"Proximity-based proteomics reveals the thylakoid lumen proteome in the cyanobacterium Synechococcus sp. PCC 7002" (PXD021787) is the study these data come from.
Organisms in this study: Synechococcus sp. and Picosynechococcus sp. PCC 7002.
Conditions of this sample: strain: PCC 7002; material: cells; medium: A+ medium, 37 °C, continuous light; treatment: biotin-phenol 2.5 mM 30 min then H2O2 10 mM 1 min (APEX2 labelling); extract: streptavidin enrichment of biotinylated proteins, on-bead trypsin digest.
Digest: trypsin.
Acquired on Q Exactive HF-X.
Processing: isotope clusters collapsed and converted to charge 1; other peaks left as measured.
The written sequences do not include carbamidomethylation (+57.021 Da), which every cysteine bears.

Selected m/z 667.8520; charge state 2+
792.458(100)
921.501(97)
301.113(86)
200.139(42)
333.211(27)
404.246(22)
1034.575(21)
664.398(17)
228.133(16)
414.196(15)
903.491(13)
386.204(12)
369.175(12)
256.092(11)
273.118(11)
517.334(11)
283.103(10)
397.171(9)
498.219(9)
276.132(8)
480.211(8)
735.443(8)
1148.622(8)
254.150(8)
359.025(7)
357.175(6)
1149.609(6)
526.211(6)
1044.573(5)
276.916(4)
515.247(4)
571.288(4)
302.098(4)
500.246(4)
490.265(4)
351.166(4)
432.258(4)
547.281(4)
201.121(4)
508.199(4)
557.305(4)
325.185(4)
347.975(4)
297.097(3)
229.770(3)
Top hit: not identified
Precursor neutral mass: 1333.689 Da